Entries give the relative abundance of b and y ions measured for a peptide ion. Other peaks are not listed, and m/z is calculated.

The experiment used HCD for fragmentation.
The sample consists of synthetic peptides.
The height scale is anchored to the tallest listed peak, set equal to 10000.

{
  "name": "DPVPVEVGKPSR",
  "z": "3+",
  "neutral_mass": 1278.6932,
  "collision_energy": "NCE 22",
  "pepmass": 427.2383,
  "mz_values": [175.119, 213.087, 272.664, 312.155, 322.198, 359.204, 386.719, 409.208, 436.253, 484.780, 487.299, 534.314, 544.320, 582.840, 637.319, 643.389, 736.388, 772.431, 871.500],
  "intensity_values": [31, 960, 27, 1044, 102, 268, 225, 18, 264, 10000, 49, 1534, 337, 67, 36, 220, 21, 444, 61],
  "annotation": ["y1", "b2", "y5^2", "b3", "y6^2", "y3", "y7^2", "b4", "y8^2", "y9^2", "y4", "y10^2", "y5", "y11^2", "b6", "y6", "b7", "y7", "y8"]
}

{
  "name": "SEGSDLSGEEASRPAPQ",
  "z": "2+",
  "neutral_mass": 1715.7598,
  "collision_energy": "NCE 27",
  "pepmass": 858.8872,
  "mz_values": [147.076, 217.082, 244.129, 274.103, 315.166, 361.135, 412.219, 476.162, 564.768, 568.320, 589.246, 621.310, 653.281, 655.352, 676.278, 701.808, 722.339, 726.389, 733.300, 737.326, 750.850, 785.853, 815.371, 855.432, 862.342, 984.474, 991.385, 1041.496, 1062.422, 1128.528, 1149.454, 1241.612, 1305.555, 1356.639, 1443.671, 1473.645, 1500.693],
  "intensity_values": [247, 1357, 10000, 679, 286, 643, 4089, 1981, 63, 2137, 2153, 211, 165, 3171, 1484, 148, 145, 3701, 376, 658, 1036, 452, 184, 4170, 1006, 1710, 815, 7539, 526, 9033, 294, 1958, 2834, 827, 73, 2300, 342],
  "annotation": ["y1", "b2", "y2", "b3", "y3", "b4", "y4", "b5", "y11^2", "y5", "b6", "y12^2", "b13^2", "y6", "b7", "b14^2", "y14^2", "y7", "b8", "b15^2", "y15^2", "b16^2", "y16^2", "y8", "b9", "y9", "b10", "y10", "b11", "y11", "b12", "y12", "b13", "y13", "y14", "b15", "y15"]
}

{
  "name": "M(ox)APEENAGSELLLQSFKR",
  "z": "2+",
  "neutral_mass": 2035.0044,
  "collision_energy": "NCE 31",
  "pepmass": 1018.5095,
  "mz_values": [175.119, 219.080, 303.214, 316.133, 445.175, 450.282, 537.314, 665.373, 778.457, 796.426, 860.947, 891.541, 909.473, 944.992, 1004.625, 1133.668, 1220.700, 1277.721, 1348.758, 1462.801, 1591.844, 1720.886, 1817.939],
  "intensity_values": [4875, 2268, 955, 497, 847, 760, 2825, 3582, 4155, 1124, 543, 3145, 10000, 767, 2844, 2491, 2006, 7500, 3210, 3464, 2120, 876, 1229],
  "annotation": ["y1", "b2", "y2", "b3", "b4", "y3", "y4", "y5", "y6", "y14^2", "y15^2", "y7", "y16^2", "y17^2", "y8", "y9", "y10", "y11", "y12", "y13", "y14", "y15", "y16"]
}

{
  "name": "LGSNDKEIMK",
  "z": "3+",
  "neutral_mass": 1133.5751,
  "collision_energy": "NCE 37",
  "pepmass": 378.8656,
  "mz_values": [147.113, 171.113, 258.145, 278.153, 382.205, 391.237, 439.226, 482.742, 487.215, 520.280, 648.375, 744.352, 763.402],
  "intensity_values": [10000, 1125, 1288, 5195, 404, 1595, 827, 394, 2191, 1908, 1678, 1453, 1652],
  "annotation": ["y1", "b2", "b3", "y2", "y6^2", "y3", "y7^2", "y8^2", "b5", "y4", "y5", "b7", "y6"]
}

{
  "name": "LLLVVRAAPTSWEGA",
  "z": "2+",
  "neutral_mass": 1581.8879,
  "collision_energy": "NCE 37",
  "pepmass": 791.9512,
  "mz_values": [147.076, 227.175, 276.119, 340.259, 439.328, 462.198, 538.396, 549.230, 694.497, 747.331, 765.535, 836.572, 933.624, 1034.672, 1045.506, 1121.704, 1144.575, 1243.643, 1307.783, 1356.727, 1436.826],
  "intensity_values": [2007, 9795, 895, 3528, 1133, 538, 283, 157, 3352, 1387, 3240, 10000, 349, 2046, 947, 6621, 1970, 1270, 2393, 1898, 298],
  "annotation": ["y2", "b2", "y3", "b3", "b4", "y4", "b5", "y5", "b6", "y7", "b7", "b8", "b9", "b10", "y10", "b11", "y11", "y12", "b12", "y13", "b13"]
}

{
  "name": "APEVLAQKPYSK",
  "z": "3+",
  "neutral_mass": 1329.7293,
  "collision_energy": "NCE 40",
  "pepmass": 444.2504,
  "mz_values": [147.113, 169.097, 199.108, 234.145, 247.634, 298.140, 397.208, 411.229, 467.771, 494.261, 510.292, 517.306, 622.356, 750.414, 821.452, 934.536],
  "intensity_values": [5791, 2656, 3982, 4973, 547, 1725, 2871, 1046, 628, 10000, 1165, 502, 1758, 517, 1766, 1087],
  "annotation": ["y1", "b2", "y3^2", "y2", "y4^2", "b3", "y3", "y7^2", "y8^2", "y4", "b5", "y9^2", "y5", "y6", "y7", "y8"]
}

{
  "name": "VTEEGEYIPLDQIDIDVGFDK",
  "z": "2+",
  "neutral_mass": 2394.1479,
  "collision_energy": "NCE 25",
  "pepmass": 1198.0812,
  "mz_values": [147.113, 262.140, 330.166, 409.208, 459.209, 466.230, 516.230, 565.298, 645.273, 680.325, 737.875, 793.409, 808.336, 908.436, 921.420, 1021.520, 1149.579, 1264.606, 1377.690, 1474.742, 1587.826, 1750.890, 1936.954],
  "intensity_values": [91, 197, 177, 140, 287, 828, 202, 457, 567, 1152, 229, 571, 2311, 509, 2588, 318, 386, 341, 163, 10000, 785, 260, 181],
  "annotation": ["y1", "y2", "b3", "y3", "b4", "y4", "b5", "y5", "b6", "y6", "y13^2", "y7", "b7", "y8", "b8", "y9", "y10", "y11", "y12", "y13", "y14", "y15", "y17"]
}